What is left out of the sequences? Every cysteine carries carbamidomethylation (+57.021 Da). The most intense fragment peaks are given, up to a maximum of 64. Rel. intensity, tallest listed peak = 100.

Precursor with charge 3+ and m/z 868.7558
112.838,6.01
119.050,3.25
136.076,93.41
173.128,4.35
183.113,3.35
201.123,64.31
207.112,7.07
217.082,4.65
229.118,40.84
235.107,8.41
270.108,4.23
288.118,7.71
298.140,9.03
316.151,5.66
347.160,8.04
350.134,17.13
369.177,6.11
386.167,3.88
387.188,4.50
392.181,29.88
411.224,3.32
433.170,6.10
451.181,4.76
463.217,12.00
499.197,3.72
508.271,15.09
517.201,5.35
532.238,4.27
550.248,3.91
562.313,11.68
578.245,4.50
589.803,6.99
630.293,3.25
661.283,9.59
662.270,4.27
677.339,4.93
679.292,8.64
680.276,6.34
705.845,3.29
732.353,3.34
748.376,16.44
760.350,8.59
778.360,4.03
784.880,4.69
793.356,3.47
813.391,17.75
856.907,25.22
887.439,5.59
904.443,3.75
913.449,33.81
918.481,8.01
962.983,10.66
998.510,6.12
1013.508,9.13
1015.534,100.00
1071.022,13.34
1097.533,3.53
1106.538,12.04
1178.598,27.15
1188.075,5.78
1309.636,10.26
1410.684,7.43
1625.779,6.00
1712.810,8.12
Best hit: DLYANTVLSGGSTM(ox)YPGIADRMQK
Confidence in the match: 90%
Other contenders: -
Modifications: oxidation on M14; Formula: C111H178N30O38S2; Precursor mass error: +3.7 ppm; Explained intensity: 58%; Source protein: Beta-actin-like protein 2 (ACTBL2, Q562R1); Protein positions: 293-316; Neutral mass: 2603.246 Da
Fragment matches: y(9) 1015.534, imm. Y 136.076, a(2) 201.123, b(2) 229.118, b(3) 392.181, y(10) 1178.598, y(6) 748.376, y(9)^2 508.271, b(4) 463.217, y(4) 562.313, b(6)-NH3 661.283, b(7)-NH3 760.350, internal YA 235.107, y(8) 918.481, internal YA-CO 207.112, y(10)^2 589.803, y(9)-NH3 998.510, y(5) 677.339

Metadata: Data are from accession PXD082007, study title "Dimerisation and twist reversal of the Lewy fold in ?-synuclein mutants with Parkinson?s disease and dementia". The sample is from Homo sapiens. The enzyme used for digestion was trypsin. Note that fragmentation was by HCD.